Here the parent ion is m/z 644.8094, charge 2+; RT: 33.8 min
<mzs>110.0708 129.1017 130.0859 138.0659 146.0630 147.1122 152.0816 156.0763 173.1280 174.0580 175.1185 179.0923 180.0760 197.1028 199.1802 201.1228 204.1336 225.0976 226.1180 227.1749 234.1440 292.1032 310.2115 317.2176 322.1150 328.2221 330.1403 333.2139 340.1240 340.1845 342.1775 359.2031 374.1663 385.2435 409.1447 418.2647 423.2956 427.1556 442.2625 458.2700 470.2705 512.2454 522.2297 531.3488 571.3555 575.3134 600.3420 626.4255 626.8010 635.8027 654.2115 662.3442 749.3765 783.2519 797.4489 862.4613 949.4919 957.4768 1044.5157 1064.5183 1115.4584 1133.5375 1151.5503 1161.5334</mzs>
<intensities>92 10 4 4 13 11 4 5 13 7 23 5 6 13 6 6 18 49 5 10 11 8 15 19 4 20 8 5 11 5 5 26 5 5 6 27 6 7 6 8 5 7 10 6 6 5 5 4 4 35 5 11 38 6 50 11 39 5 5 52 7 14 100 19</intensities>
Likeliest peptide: HSDSISSLASER - 99%
Bond coverage: 8 of 11
Taxon: Homo sapiens
Precursor neutral mass: 1287.604 Da
Residues the ladder does not order: L8-E11
Assignments:
175.1185	y1+
575.3134	y5+
662.3442	y6+
749.3765	y7+
862.4613	y8+
949.4919	y9+
1064.5183	y10+
1151.5503	y11+
225.0976	b2+
340.1240	b3+
427.1556	b4+
374.1663	y3-NH3+
1133.5375	y11-H2O+
322.1150	b3-H2O+
409.1447	b4-H2O+
522.2297	b5-H2O+
197.1028	a2+
635.8027	precursor-H2O++
173.1280	internal-SI-CO
201.1228	internal-SI
110.0708	immonium H

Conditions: The sample originates from Homo sapiens. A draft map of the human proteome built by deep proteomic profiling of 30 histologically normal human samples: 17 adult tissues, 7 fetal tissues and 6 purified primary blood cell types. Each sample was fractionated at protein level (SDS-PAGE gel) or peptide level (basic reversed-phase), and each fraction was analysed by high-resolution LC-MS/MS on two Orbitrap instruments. Recorded for this sample: clinical group: histologically normal; time: adult; material: B cells; extract: basic reversed-phase peptide fractionation; method: basic reversed-phase fractionation, LTQ Orbitrap Elite; fraction: 21. The proteins underwent trypsin digestion. Fragmentation = HCD.